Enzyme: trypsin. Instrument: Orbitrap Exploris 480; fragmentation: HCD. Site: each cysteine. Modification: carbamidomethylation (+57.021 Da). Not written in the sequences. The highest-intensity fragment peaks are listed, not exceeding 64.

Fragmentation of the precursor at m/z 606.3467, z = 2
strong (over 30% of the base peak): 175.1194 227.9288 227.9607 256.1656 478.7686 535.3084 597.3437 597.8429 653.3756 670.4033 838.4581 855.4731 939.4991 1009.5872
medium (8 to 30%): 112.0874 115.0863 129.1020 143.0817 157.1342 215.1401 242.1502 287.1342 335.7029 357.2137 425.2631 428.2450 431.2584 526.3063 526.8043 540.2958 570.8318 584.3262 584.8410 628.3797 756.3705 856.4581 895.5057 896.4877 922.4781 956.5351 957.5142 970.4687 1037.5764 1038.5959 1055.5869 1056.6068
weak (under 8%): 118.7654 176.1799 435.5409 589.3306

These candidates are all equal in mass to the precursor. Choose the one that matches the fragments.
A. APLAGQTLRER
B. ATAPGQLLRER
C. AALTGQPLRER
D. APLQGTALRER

C: AALTGQPLRER. The b and y ion matches total 3 for A, 3 for B, 13 for C and 3 for D.

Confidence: near certain
Annotated peaks:
- 175.1194: y1+
- 670.4033: y5+
- 335.7029: y5++
- 855.4731: y7+
- 428.2450: y7++
- 956.5351: y8+
- 478.7686: y8++
- 535.3084: y9++
- 570.8318: y10++
- 143.0817: b2+
- 256.1656: b3+
- 357.2137: b4+
- 1037.5764: b10+
- 287.1342: y2-NH3+
- 653.3756: y5-NH3+
- 838.4581: y7-NH3+
- 939.4991: y8-NH3+
- 526.3063: y9-H2O++
- 526.8043: y9-NH3++
- 115.0863: a2+
- 1009.5872: a10+
- 597.3437: p-H2O++
- 597.8429: p-NH3++
- 215.1401: int(LT)
- 112.0874: imm. R-NH3